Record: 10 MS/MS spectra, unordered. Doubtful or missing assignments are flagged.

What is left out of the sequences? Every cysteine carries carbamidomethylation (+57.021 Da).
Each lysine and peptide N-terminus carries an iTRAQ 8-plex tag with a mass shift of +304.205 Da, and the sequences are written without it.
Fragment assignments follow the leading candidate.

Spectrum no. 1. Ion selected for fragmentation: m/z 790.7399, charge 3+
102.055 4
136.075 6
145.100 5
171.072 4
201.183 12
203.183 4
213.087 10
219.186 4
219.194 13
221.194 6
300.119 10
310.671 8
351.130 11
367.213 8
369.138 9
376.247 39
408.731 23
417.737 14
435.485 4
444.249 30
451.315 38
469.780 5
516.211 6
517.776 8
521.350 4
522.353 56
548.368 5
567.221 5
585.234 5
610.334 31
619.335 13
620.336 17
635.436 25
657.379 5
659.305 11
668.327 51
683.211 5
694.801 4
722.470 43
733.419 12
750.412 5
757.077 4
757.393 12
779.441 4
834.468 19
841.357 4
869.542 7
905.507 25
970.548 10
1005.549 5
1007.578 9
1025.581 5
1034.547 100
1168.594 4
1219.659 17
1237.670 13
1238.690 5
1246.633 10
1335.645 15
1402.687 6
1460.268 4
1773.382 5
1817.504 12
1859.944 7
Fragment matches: no ion series assigned
Putative peptide: unidentified
Measured neutral mass: 2369.198 Da

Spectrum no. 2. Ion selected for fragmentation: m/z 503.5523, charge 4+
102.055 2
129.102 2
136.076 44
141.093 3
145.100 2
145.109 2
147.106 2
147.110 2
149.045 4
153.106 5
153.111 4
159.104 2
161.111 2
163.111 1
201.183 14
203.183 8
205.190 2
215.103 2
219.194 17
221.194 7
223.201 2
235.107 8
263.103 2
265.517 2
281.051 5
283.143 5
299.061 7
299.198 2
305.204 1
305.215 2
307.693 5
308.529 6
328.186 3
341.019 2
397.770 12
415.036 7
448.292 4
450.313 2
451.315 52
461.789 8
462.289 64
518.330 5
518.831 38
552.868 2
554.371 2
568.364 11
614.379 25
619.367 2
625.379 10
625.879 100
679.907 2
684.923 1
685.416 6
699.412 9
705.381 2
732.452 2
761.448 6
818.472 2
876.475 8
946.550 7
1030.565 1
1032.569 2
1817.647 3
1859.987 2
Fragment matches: 102.06 imm. E, 136.08 imm. Y, 215.10 internal-VD, 235.11 internal-DF-CO, 263.10 internal-DF, 305.22 intact tag, 307.69 y2 2+, 328.19 internal-LVD, 397.77 b2 2+, 451.32 y1, 462.29 b3 2+, 518.83 b4 2+, 568.36 b5 2+, 614.38 y2, 625.88 b6 2+, 699.41 b7 2+, 761.45 y3, 876.48 y4
Putative peptide: GKELVDFYK
Posterior probability: 99%
Runners-up: n/a
Elemental formula: C73[13C]21H151N20[15N]3O24
Theoretical neutral mass: 2010.1918 Da
Bonds covered: 7 of 8
Measured neutral mass: 2010.180 Da
Order not fixed by the main ion series: G1-K2

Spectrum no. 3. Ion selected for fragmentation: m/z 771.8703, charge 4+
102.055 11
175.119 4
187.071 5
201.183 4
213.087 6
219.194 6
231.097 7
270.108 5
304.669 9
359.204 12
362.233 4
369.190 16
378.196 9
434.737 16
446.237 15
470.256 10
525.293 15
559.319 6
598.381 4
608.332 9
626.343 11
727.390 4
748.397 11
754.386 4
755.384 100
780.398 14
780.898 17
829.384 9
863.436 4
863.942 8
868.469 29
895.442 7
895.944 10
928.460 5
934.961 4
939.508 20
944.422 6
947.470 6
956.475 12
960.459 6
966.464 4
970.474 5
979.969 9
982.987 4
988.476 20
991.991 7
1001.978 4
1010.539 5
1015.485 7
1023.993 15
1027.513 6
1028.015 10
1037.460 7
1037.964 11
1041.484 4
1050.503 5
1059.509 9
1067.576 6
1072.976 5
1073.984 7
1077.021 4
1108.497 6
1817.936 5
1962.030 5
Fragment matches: no ion series assigned
Putative peptide: no confident match
Measured neutral mass: 3083.452 Da

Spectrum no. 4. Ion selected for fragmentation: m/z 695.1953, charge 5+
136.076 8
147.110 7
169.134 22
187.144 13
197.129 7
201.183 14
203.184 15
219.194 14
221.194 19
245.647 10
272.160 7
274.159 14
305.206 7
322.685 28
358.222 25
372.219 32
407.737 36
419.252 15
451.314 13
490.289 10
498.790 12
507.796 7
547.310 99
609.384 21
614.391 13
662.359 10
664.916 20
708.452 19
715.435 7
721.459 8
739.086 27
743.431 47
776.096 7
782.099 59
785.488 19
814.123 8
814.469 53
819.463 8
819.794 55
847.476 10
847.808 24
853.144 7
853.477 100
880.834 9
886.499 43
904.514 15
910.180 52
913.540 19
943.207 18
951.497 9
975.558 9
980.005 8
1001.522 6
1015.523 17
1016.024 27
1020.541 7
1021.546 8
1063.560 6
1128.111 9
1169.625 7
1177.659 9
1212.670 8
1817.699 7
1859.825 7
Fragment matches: 169.13 internal-PV-CO, 197.13 internal-PV, 272.16 internal-AVT, 305.21 intact tag, 419.25 b1, 451.31 y1, 490.29 b2, 547.31 b3, 609.38 y3, 614.39 y6 2+, 664.92 y7 2+, 708.45 y4, 715.44 a5, 721.46 y8 2+, 739.09 y16 3+, 743.43 b5, 782.10 y17 3+, 785.49 y10 2+, 814.47 b6, 819.79 y18 3+, 853.48 y19 3+, 886.50 y20 3+, 910.18 y21 3+, 913.54 b7, 943.21 y22 3+, 951.50 b16 2+, 975.56 y23 3+, 980.01 b17 2+, 1015.52 b18 2+, 1016.02 b18 2+ M+1, 1063.56 b19-NH3 2+
Putative peptide: NAGPVAVTIETTRGDDGALTSKVGTK isolated at M+1
Posterior probability: 99%
Runners-up: n/a
Elemental formula: C128[13C]21H256N41[15N]3O49
Theoretical neutral mass: 3469.9508 Da
Bonds covered: 18 of 25
Measured neutral mass: 3470.940 Da (M+1 peak)
Order not fixed by the main ion series: T11-D16, S21-K22, G24-T25

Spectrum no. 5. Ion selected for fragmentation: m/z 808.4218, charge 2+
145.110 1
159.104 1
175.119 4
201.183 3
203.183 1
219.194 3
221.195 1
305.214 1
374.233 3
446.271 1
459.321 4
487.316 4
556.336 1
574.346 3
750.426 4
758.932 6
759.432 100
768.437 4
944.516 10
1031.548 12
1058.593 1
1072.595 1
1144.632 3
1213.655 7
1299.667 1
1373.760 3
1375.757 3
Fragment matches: no ion series assigned
Putative peptide: no confident match
Measured neutral mass: 1614.829 Da

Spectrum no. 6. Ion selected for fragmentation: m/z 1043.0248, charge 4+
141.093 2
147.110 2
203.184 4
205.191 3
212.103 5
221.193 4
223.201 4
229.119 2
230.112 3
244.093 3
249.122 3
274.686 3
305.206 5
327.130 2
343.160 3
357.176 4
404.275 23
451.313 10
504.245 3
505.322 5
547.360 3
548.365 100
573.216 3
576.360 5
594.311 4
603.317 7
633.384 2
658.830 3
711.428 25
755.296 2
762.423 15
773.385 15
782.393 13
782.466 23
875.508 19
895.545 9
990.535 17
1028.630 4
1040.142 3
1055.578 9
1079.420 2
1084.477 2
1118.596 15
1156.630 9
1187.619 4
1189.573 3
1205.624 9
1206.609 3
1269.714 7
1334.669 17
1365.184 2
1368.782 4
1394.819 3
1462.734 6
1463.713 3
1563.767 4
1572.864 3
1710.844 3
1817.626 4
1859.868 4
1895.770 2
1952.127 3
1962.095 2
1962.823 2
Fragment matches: 212.10 internal-QT-H2O, 229.12 internal-ID, 230.11 internal-QT, 244.09 internal-DQ, 249.12 internal-TF, 274.69 y2 2+, 305.21 intact tag, 343.16 internal-DQV, 357.18 internal-IDQ, 404.28 b1, 451.31 y1, 505.32 b2, 548.37 y2, 576.36 b3, 633.38 b4, 711.43 y3, 762.42 b5, 782.47 y4, 875.51 b6, 895.55 y5, 990.54 b7, 1055.58 y6, 1118.60 b8, 1156.63 y7, 1187.62 b9-H2O, 1205.62 b9, 1206.61 b9 M+1, 1269.71 y8, 1334.67 b10, 1368.78 y9, 1462.73 b11, 1563.77 b12, 1572.86 y11, 1710.84 b13
Putative peptide: VTAGEIDQSEQTFLDDDQVEAGFVLTCIAYPK isolated at M+1
Posterior probability: 90%
Runners-up: VTAGEIDQSEQTFLDDDQ(+0.98)VEAGFVLTCIAYPK (10%)
Deamidation and a 13C precursor both add about 1 Da.
Elemental formula: C170[13C]14H287N43[15N]2O62S
Theoretical neutral mass: 4167.0819 Da
Bonds covered: 23 of 31
Measured neutral mass: 4168.070 Da (M+1 peak)
Order not fixed by the main ion series: L14-A21, G22-F23

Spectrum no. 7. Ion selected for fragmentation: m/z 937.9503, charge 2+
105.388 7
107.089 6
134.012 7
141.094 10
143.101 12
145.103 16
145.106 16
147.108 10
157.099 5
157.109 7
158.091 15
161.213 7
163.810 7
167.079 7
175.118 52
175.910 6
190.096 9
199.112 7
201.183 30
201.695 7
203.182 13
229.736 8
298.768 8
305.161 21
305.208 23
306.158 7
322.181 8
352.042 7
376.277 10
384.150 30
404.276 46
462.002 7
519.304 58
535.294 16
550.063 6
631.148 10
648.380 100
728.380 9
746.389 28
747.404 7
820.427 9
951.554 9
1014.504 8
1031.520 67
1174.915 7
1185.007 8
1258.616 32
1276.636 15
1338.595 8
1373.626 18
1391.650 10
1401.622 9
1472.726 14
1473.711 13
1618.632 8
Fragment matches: 157.10 internal-GV, 157.11 y1-H2O, 158.09 y1-NH3, 175.12 y1, 305.16 y2-NH3, 305.21 intact tag, 322.18 y2, 376.28 a1, 384.15 internal-PNGD, 404.28 b1, 519.30 b2, 535.29 y5, 648.38 y6, 746.39 b5-H3PO4, 747.40 b5-H3PO4 M+1, 820.43 y8, 1014.50 b8-H3PO4, 1031.52 y10, 1258.62 y13-H3PO4, 1338.60 y13-H2O, 1373.63 y14-H3PO4
Putative peptide: VDSGT(+79.97)PNGDLGGVFR
Posterior probability: 95%
Runners-up: n/a
Elemental formula: C70[13C]7H124N22[15N]O29P
Theoretical neutral mass: 1873.8878 Da
Bonds covered: 8 of 14
Measured neutral mass: 1873.886 Da
Order not fixed by the main ion series: S3-T5, P6-N7, G8-D9, G11-V13

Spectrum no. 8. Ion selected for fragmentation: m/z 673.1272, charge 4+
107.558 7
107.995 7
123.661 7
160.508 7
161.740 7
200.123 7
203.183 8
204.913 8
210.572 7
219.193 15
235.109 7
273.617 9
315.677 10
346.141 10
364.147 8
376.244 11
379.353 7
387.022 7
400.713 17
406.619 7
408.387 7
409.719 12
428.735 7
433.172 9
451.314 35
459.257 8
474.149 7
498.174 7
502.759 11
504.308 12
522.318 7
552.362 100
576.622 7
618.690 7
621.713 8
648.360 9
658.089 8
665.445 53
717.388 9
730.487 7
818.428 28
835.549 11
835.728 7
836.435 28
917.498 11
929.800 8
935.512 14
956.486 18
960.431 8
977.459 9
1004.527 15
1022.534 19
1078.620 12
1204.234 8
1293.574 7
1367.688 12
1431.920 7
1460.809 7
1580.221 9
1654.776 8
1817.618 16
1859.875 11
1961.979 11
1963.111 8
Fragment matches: 235.11 internal-SF, 346.14 internal-SFE-H2O, 364.15 internal-SFE, 376.24 b1, 451.31 y1, 504.31 b2, 552.36 y2, 648.36 b4, 665.45 y3, 818.43 b6-H2O, 835.55 y5, 836.44 b6, 917.50 b7-H2O, 1004.53 b8-H2O, 1022.53 b8
Putative peptide: AQSGSTVSFESLLENGLITK
Posterior probability: 99%
Runners-up: n/a
Elemental formula: C104[13C]14H197N29[15N]2O39
Theoretical neutral mass: 2688.4795 Da
Bonds covered: 9 of 19
Measured neutral mass: 2688.480 Da
Order not fixed by the main ion series: S3-G4, S5-T6, V7-S8, F9-N15, G16-L17

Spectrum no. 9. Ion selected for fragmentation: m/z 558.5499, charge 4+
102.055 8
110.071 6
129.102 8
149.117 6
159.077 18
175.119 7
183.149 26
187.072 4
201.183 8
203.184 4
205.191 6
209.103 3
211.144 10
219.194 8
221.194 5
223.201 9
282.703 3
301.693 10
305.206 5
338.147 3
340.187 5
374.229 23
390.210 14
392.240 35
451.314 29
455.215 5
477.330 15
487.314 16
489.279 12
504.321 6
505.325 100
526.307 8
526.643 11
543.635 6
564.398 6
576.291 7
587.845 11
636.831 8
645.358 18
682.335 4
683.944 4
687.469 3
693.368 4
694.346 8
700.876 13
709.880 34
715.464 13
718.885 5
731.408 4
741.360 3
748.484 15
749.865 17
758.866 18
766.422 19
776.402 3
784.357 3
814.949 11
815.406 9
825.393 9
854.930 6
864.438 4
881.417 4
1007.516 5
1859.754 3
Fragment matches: 102.06 imm. E, 183.15 internal-LP-CO, 211.14 internal-LP, 282.70 y2 2+, 305.21 intact tag, 340.19 internal-PLE, 392.24 b1, 451.31 y1, 455.22 internal-PLED, 477.33 a2, 487.31 b2-H2O, 505.33 b2, 564.40 y2, 576.29 y12 3+, 587.85 y8-H3PO4 2+, 636.83 y8 2+, 645.36 y9-H3PO4 2+, 687.47 a4, 693.37 b10-H3PO4 2+, 694.35 y9 2+, 709.88 y10-H3PO4 2+, 715.46 b4, 748.48 y4, 749.87 y10-H2O 2+, 758.87 y10 2+, 766.42 y11-H3PO4 2+, 814.95 y12-H3PO4 2+, 815.41 y11 2+, 825.39 b12-H2O 2+, 854.93 y12-H2O 2+
Putative peptide: SLPLEDS(+79.97)NRSPSLK
Posterior probability: 75%
Runners-up: SLPLEDSNRS(+79.97)PSLK (20%)
The site of the modification is ambiguous.
Measured neutral mass: 2230.170 Da

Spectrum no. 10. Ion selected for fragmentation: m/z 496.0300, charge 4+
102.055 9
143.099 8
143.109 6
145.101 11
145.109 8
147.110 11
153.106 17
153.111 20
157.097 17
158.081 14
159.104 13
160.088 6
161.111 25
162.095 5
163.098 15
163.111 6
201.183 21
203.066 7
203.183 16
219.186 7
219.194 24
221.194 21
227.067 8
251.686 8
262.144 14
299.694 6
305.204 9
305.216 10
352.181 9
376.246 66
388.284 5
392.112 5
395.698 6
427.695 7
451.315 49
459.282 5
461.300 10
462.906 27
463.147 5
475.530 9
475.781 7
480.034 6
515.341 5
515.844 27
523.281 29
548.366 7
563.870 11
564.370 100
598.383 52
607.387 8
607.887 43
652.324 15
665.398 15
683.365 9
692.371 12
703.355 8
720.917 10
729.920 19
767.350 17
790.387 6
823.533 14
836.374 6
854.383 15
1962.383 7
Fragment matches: 102.06 imm. E, 203.07 internal-DS, 299.69 y2 2+, 305.22 intact tag, 376.25 b1, 392.11 internal-M(+15.99)ED, 451.32 y1, 459.28 b2-CH4SO, 480.03 precursor-CH4SO 4+, 515.84 y3 2+, 523.28 b2, 564.37 y4 2+, 598.38 y2, 607.89 y5 2+, 652.32 b3, 665.40 y6 2+, 683.37 b7-H2O 2+, 692.37 b7 2+, 703.36 b4-CH4SO, 720.92 y7-H2O 2+, 729.92 y7 2+, 767.35 b4, 790.39 b5-CH4SO, 836.37 b5-H2O, 854.38 b5
Putative peptide: AM(+15.99)EDSPKFK
Posterior probability: 99%
Runners-up: n/a
Elemental formula: C67[13C]21H145N20[15N]3O25S
Theoretical neutral mass: 1980.1118 Da
Bonds covered: 8 of 8
Measured neutral mass: 1980.091 Da
Order not fixed by the main ion series: none

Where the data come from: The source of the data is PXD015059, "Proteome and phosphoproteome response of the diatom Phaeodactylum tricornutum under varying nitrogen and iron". Taxon: Phaeodactylum tricornutum. The diatom Phaeodactylum tricornutum was grown under varying iron levels over a diel cycle, or under short-term nitrogen changes with different nitrogen sources. The proteome and phosphoproteome were profiled with iTRAQ labelling to find phosphorylation changes tied to nutrient status. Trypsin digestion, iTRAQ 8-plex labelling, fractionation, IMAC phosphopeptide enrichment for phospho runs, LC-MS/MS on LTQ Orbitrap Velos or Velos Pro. Instrument used: LTQ Orbitrap Velos.